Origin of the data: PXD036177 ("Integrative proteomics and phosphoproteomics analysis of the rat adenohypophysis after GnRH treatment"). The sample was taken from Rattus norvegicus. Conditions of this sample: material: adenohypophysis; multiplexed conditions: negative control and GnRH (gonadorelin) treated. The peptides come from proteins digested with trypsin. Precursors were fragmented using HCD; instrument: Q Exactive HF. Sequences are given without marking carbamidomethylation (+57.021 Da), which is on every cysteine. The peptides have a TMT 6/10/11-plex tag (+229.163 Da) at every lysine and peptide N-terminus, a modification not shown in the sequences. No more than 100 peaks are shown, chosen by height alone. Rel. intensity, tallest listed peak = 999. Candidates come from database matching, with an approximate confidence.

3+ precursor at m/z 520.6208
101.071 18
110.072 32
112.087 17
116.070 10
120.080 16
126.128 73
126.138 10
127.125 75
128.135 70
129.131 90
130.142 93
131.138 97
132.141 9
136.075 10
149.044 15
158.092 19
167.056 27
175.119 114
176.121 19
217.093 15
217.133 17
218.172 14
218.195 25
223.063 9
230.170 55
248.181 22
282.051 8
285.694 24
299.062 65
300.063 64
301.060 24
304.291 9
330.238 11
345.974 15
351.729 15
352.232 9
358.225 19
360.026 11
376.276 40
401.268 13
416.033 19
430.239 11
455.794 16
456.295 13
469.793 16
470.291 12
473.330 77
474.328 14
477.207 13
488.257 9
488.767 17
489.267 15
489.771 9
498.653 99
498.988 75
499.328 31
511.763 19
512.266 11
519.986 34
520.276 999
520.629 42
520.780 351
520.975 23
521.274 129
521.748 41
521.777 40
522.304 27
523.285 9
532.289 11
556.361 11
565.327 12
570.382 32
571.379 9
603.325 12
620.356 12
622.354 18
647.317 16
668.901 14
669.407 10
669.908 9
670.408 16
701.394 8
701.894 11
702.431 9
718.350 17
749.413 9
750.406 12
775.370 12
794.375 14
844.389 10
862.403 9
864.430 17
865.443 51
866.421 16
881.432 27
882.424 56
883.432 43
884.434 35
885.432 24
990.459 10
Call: QSSADGSQPPK
How sure: near certain, 99%
Runners-up: none close
Modifications: only the fixed ones
Calculated mass: 1558.8357 Da
Share of listed intensity explained: 21%
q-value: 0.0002
From protein: Retinoblastoma-binding protein 5 (Rbbp5, A6IC52)
Taxon: Rattus norvegicus
Neutral mass: 1558.841 Da
Order taken from the database: none
Marked peaks: 376.276 -> y1, 473.330 -> y2, 570.382 -> y3, 285.694 -> y3^2, 358.225 -> b1, 532.289 -> b3, 603.325 -> b4, 718.350 -> b5, 775.370 -> b6, 862.403 -> b7, 990.459 -> b8, 844.389 -> b7-H2O, 101.071 -> imm(Q), 230.170 -> intact tag, 126.128 -> tag reporter, 127.125 -> tag reporter, 128.135 -> tag reporter, 129.131 -> tag reporter, 130.142 -> tag reporter, 131.138 -> tag reporter, 132.141 -> tag reporter+i